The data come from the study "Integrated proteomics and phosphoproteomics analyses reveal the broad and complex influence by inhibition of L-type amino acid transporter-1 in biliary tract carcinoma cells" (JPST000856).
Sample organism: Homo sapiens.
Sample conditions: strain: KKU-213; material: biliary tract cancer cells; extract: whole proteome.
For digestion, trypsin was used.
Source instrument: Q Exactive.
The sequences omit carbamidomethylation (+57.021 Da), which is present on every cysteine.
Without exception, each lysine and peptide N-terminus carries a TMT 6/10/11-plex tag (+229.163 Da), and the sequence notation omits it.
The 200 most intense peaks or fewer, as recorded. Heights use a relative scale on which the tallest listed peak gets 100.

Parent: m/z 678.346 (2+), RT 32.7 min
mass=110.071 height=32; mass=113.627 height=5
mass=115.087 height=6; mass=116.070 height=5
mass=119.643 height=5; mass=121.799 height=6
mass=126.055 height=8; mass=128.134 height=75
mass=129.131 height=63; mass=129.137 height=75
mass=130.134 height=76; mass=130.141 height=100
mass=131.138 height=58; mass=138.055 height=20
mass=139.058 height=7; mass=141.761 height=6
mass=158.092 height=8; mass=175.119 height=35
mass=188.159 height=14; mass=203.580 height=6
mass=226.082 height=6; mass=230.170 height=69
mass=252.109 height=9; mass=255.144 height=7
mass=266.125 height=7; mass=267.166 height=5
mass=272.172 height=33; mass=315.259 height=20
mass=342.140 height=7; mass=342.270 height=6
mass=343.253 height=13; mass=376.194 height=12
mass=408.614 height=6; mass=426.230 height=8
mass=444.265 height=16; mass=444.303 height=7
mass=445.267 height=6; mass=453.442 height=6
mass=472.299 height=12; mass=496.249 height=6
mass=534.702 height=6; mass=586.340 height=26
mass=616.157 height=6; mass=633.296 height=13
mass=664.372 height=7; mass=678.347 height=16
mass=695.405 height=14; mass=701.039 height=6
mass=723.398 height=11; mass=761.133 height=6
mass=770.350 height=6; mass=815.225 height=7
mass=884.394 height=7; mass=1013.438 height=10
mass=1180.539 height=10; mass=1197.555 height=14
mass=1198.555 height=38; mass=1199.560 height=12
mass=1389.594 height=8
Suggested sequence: LENHQENSR [very high, 99%]
Formula: C52[13C]4H91N18[15N]O20
Explained intensity: 70%
Bond coverage: 7 of 8
Protein: Cell growth-regulating nucleolar protein (LYAR, Q9NX58)
Protein's organism: Homo sapiens
Peaks accounted for: 110.071 imm H | 128.134 tag reporter | 129.131 tag reporter | 129.137 tag reporter | 130.134 tag reporter | 130.141 tag reporter | 131.138 tag reporter | 158.092 y1-NH3 | 175.119 y1 | 230.170 tag ion | 315.259 a1 | 343.253 b1 | 376.194 y3 | 426.230 b5++ | 444.303 a2 | 472.299 b2 | 586.340 b3 | 633.296 y5 | 678.347 p++ | 695.405 a4 | 723.398 b4 | 770.350 y6 | 884.394 y7 | 1013.438 y8